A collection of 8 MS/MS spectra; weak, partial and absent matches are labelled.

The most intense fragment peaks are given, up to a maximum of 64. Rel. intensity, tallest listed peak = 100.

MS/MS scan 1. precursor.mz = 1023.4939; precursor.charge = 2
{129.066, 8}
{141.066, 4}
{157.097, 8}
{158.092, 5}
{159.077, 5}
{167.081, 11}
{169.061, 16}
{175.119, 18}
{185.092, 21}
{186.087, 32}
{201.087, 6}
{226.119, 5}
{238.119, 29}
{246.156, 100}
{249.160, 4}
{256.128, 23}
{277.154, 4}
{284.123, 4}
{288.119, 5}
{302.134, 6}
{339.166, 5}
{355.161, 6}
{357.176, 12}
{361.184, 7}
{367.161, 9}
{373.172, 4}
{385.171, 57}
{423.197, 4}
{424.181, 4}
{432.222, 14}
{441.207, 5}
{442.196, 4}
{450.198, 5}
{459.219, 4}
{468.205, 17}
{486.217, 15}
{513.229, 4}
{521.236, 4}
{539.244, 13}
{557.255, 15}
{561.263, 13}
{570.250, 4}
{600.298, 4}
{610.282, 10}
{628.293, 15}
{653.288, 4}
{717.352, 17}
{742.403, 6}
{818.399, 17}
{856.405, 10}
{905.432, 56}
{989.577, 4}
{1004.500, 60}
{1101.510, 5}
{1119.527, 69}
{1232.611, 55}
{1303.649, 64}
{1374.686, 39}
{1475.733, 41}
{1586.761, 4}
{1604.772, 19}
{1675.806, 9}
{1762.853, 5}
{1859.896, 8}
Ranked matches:
* GQPSAETAALDVSTGVEADAR at M+1 | 0.99
Mods: none | Monoisotopic mass: 2043.9709 Da | Protein match: SFRICE_001518 (SFRICE_001518, A0A2H1VGH9) | Residues: 146-166
Peak annotations:
141.07  internal SA-H2O
157.10  internal GV
158.09  a2
159.08  internal SA
167.08  internal PS-H2O
169.06  b2-NH3
175.12  y1
185.09  internal PS
186.09  b2
201.09  internal AE
226.12  internal QP
238.12  internal PSA-H2O
246.16  y2
256.13  internal PSA
284.12  internal AET-H2O
288.12  internal SAE
302.13  internal AET
357.18  internal GVEA
361.18  y3
373.17  internal AETA
385.17  internal PSAE
423.20  b5-H2O
424.18  b5-NH3
432.22  y4
441.21  b5
486.22  internal PSAET
557.26  internal PSAETA
561.26  y5
570.25  b6
653.29  b7-H2O
717.35  y7
818.40  y8
905.43  y9
1004.50  y10
1101.51  y11-H2O
1119.53  y11
1232.61  y12
1303.65  y13
1374.69  y14
1475.73  y15
1586.76  y16-H2O
1604.77  y16
1675.81  y17
1762.85  y18
1859.90  y19

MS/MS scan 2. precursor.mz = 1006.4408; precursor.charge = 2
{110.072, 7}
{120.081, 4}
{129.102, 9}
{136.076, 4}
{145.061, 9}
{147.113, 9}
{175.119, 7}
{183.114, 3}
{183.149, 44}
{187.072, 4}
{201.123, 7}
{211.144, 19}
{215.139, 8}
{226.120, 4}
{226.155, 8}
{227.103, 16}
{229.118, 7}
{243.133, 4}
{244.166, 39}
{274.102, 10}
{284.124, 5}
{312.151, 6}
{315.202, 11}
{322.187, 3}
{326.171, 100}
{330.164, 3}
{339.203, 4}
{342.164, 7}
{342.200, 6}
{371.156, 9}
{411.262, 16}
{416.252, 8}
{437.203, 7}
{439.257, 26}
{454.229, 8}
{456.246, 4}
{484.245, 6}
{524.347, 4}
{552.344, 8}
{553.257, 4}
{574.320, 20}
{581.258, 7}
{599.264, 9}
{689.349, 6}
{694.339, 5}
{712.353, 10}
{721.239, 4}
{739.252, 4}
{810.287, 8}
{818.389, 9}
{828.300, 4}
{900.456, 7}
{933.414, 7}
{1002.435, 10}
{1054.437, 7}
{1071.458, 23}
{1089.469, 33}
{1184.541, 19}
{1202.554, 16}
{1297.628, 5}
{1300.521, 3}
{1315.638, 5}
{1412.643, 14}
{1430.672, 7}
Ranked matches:
* SGEPIDILSS[Phospho]DEDGTTAPK | 0.60
* SGEPIDILS[Phospho]SDEDGTTAPK | 0.35
Too few site-determining ions to place the modification firmly.
Protein match: Nuclear valosin-containing protein-like (LOC118267430, A0A2H1WAY0) | Residues: 125-143
Peak annotations (best match):
129.10  y1-H2O
145.06  b2
147.11  y1
226.16  y2-H2O
244.17  y2
274.10  b3
284.12  internal GEP
315.20  y3
326.17  internal PID
342.20  internal IDI
371.16  b4
416.25  y4
439.26  internal PIDI
456.25  a5
484.25  b5
574.32  y6
581.26  b6-H2O
599.26  b6
689.35  y7
694.34  b7-H2O
712.35  b7
818.39  y8
933.41  y9
1002.44  y10-H3PO4
1089.47  y11-H3PO4
1202.55  y12-H3PO4
1300.52  y12
1315.64  y13-H3PO4
1430.67  y14-H3PO4

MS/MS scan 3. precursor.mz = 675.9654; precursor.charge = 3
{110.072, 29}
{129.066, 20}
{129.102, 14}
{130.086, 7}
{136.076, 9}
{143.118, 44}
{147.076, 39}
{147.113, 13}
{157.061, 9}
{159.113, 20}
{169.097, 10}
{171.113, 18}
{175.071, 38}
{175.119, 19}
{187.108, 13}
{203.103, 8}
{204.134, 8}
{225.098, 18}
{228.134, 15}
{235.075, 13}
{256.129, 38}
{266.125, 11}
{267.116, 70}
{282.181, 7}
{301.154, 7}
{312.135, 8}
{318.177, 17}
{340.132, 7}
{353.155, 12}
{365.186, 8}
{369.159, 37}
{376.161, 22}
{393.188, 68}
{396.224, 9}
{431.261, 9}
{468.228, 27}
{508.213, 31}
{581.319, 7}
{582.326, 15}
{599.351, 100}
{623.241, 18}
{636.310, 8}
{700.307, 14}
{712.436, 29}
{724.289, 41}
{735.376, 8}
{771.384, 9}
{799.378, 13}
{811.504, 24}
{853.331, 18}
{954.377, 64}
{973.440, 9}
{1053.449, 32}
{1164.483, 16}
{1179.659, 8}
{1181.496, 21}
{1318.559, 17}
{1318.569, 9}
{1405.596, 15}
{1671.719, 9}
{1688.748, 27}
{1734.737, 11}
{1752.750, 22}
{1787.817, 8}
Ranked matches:
* SSVSM[Oxidation]LSHQVTETDDW[Dioxidation]R | 0.90
Mods: oxidation on M5 and dioxidation on W16 | Monoisotopic mass: 2024.8745 Da
Peak annotations:
110.07  Imm-H
147.08  a2
157.06  b2-H2O
159.11  internal SV-CO
169.10  internal SV-H2O
175.07  b2
175.12  y1
187.11  internal SV
225.10  internal SH
228.13  internal QV
235.08  internal SM[Oxidation]
256.13  b3-H2O
266.13  internal HQ
353.16  internal SHQ
376.16  y2-NH3
393.19  y2
623.24  y4
724.29  y5
853.33  y6
954.38  y7
973.44  b9
1053.45  y8
1164.48  y9-NH3
1181.50  y9
1318.57  y10
1405.60  y11
1688.75  y14-CH4SO
1734.74  y14-H2O
1752.75  y14
1787.82  y15-CH4SO

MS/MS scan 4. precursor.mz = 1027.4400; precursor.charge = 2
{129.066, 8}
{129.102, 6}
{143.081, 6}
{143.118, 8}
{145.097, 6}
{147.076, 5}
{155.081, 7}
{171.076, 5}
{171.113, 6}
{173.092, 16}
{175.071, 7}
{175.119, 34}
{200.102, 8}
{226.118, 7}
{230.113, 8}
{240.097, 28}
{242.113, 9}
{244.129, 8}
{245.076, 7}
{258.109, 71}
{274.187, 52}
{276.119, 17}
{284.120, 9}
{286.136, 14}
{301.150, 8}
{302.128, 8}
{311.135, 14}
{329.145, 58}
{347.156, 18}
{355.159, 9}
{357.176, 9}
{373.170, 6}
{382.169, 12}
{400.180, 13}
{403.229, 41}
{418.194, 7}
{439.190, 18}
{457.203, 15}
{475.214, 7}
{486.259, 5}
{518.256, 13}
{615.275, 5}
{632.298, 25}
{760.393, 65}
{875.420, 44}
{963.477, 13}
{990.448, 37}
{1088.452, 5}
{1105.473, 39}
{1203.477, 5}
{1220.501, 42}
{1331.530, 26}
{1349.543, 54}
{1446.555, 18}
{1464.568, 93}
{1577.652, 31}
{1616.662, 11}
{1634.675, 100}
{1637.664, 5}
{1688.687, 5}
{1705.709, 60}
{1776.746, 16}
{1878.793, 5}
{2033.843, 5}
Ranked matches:
* SSTAAGLDEDDDDKNDEVR at M+2 | 0.99
Mods: none | Monoisotopic mass: 2050.8563 Da | Protein match: 5'-3' exoribonuclease 2 homolog (SFRICE_001697, A0A2H1WES3) | Residues: 483-501
Peak annotations:
129.07  internal AG
143.08  internal AA
143.12  internal GL-CO
145.10  internal TA-CO
147.08  a2
155.08  internal TA-H2O
171.11  internal GL
173.09  internal TA
175.07  b2
175.12  y1
200.10  internal AAG
244.13  internal DK
245.08  internal DE
258.11  b3-H2O
274.19  y2
276.12  b3
301.15  internal TAAG
329.15  b4-H2O
347.16  b4
357.18  internal AGLD
400.18  b5-H2O
403.23  y3
418.19  b5
457.20  b6-H2O
475.21  b6
518.26  y4
615.28  y5-NH3
632.30  y5
760.39  y6
875.42  y7
990.45  y8
1088.45  y9-NH3
1105.47  y9
1203.48  y10-NH3
1220.50  y10
1331.53  y11-H2O
1349.54  y11
1446.56  y12-H2O
1464.57  y12
1577.65  y13
1616.66  y14-H2O
1634.68  y14
1688.69  y15-NH3
1705.71  y15
1776.75  y16

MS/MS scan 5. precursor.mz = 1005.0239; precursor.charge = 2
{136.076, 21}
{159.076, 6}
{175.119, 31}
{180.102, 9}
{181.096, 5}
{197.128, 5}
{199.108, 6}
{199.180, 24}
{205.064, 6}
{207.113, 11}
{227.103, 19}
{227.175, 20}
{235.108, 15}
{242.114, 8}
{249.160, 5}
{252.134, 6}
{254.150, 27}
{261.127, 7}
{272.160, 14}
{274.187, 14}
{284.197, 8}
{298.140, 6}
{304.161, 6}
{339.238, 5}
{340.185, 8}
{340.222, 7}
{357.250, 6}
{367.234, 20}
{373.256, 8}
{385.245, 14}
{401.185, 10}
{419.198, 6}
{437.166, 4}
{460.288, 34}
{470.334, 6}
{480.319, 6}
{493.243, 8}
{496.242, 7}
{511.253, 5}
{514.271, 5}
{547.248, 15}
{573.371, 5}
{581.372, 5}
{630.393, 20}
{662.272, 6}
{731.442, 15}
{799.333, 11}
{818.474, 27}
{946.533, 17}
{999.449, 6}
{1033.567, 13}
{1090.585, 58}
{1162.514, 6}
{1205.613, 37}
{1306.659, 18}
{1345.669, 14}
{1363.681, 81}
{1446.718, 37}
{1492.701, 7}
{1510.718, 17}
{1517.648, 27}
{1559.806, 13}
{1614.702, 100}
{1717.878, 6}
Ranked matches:
* LLGTLM[Oxidation]GTDGSQSTGISVVR at M+1 | 0.99
Mods: oxidation on M6 | Monoisotopic mass: 2007.0307 Da
Peak annotations:
159.08  internal GT
175.12  y1
199.18  a2
205.06  internal M[Oxidation]G
227.18  b2
254.15  internal LGT-H2O
261.13  internal LM[Oxidation]
272.16  internal LGT
274.19  y2
284.20  b3
357.25  a4
367.23  b4-H2O
373.26  y3
385.25  b4
419.20  internal GTLM[Oxidation]
460.29  y4
480.32  b5-H2O
573.37  y5
630.39  y6
731.44  y7
818.47  y8
946.53  y9
1033.57  y10
1090.59  y11
1205.61  y12
1306.66  y13
1345.67  y14-H2O
1363.68  y14
1446.72  y15-CH4SO
1492.70  y15-H2O
1510.72  y15
1559.81  y16-CH4SO
1717.88  y18-CH4SO

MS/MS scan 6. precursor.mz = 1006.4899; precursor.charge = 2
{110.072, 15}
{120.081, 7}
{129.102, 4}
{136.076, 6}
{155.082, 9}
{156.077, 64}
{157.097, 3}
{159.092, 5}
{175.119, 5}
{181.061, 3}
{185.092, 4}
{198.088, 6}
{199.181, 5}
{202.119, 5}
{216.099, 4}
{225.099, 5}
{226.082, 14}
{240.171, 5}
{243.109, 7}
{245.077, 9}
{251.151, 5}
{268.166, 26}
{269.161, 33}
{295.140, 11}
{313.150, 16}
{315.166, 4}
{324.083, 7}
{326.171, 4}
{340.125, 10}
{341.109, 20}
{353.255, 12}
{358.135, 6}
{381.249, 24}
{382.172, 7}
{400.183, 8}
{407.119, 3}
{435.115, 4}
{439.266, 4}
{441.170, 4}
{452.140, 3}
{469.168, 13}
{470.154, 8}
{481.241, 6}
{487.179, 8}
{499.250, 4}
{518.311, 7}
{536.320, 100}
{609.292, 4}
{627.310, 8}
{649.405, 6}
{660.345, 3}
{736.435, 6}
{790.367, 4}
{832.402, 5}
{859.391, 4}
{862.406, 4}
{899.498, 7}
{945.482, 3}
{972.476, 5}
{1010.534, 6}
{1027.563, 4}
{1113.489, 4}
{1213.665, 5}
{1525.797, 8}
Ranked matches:
* QNDEPSQSVQYSIPGILH | 0.99
Mods: none | Monoisotopic mass: 2010.9647 Da
Peak annotations:
110.07  Imm-H
136.08  Imm-Y
155.08  internal PG
156.08  y1
157.10  internal PS-CO
185.09  internal PS
198.09  internal SQ-H2O
216.10  internal SQ
225.10  b2-H2O
226.08  b2-NH3
243.11  b2
245.08  internal DE
251.15  y2-H2O
268.17  internal IPG
269.16  y2
295.14  internal PSQ-H2O
313.15  internal PSQ
315.17  internal QSV
340.13  b3-H2O
341.11  b3-NH3
358.14  b3
381.25  internal IPGI
400.18  internal PSQS
439.27  y4
469.17  b4-H2O
470.15  b4-NH3
487.18  b4
499.25  internal PSQSV
536.32  y5
627.31  internal PSQSVQ
649.41  y6
736.44  y7
899.50  y8
1010.53  y9-NH3
1027.56  y9
1113.49  b10
1213.67  y11
1525.80  y14

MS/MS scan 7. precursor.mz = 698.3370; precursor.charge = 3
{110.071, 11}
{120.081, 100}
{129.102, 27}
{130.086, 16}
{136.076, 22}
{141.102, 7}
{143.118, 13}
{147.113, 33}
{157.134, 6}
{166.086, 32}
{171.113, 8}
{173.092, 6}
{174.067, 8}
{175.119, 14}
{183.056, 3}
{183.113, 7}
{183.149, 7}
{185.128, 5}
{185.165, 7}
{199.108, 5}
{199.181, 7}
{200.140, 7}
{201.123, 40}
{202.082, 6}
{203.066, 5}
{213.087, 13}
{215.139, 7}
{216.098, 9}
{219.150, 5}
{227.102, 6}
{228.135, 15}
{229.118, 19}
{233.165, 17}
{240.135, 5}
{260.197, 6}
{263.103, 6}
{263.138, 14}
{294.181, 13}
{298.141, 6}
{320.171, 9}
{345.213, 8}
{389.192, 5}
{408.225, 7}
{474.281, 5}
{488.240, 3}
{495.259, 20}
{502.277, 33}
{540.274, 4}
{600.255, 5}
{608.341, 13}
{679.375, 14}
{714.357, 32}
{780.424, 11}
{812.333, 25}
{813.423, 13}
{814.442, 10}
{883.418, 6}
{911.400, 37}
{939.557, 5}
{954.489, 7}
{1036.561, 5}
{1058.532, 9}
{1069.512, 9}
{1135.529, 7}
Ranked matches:
* RYS[Phospho]LPDVLDSSTALSNFK | 0.98
Mods: phosphorylation on S3 | Monoisotopic mass: 2091.9878 Da
Peak annotations:
120.08  Imm-F
129.10  y1-H2O
130.09  y1-NH3
136.08  Imm-Y
147.11  y1
157.13  internal AL-CO
173.09  internal TA
183.11  internal LS-H2O
185.13  internal AL
201.12  internal LS
202.08  internal SN
203.07  internal DS
213.09  internal PD
229.12  internal LD
294.18  y2
320.17  b2
389.19  b3-H3PO4
408.23  y3
495.26  y4
502.28  b4-H3PO4
600.26  b4
608.34  y5
679.38  y6
714.36  b6-H3PO4
780.42  y7
812.33  b6
813.42  b7-H3PO4
911.40  b7
954.49  y9
1069.51  y10

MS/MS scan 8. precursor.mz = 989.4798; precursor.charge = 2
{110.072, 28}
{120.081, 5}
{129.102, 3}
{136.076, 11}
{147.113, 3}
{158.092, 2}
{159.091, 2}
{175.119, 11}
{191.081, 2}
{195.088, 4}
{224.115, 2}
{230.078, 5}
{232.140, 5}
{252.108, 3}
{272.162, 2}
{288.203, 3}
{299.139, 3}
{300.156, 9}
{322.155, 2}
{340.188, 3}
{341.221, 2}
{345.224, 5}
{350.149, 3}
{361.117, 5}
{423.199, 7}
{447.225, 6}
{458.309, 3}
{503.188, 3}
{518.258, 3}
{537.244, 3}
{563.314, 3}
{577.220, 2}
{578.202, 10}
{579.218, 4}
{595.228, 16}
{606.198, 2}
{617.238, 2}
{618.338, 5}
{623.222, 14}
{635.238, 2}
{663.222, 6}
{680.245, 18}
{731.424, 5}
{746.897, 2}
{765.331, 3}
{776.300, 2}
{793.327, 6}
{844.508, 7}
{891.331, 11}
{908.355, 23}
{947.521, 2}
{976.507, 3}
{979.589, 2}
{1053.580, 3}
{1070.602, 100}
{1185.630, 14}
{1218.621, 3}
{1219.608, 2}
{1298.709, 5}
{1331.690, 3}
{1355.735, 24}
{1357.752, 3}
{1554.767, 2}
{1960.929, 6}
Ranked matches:
* C[Pyro-carbamidomethyl]IDNHGLDPELLC[Carbamidomethyl]ILGR | 0.70
Peak annotations:
110.07  Imm-H
158.09  y1-NH3
175.12  y1
195.09  internal HG
224.12  internal NH-CO
230.08  internal DN
232.14  y2
252.11  internal NH
340.19  internal PEL
345.22  y3
423.20  internal HGLD
458.31  y4
595.23  a5
606.20  b5-NH3
618.34  y5
623.22  b5
663.22  b6-NH3
680.25  b6
731.42  y6
746.90  y13^2
765.33  a7
776.30  b7-NH3
793.33  b7
844.51  y7
891.33  b8-NH3
908.36  b8
1053.58  y9-NH3
1070.60  y9
1185.63  y10
1298.71  y11
1355.74  y12

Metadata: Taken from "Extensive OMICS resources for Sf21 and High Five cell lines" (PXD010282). Species listed for the study: Spodoptera frugiperda and Trichoplusia ni. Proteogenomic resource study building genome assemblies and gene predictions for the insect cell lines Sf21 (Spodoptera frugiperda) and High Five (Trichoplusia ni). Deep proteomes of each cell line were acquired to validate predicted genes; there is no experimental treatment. The protease used was trypsin. Fragments with a clear isotope pattern were recalculated as singly charged ions.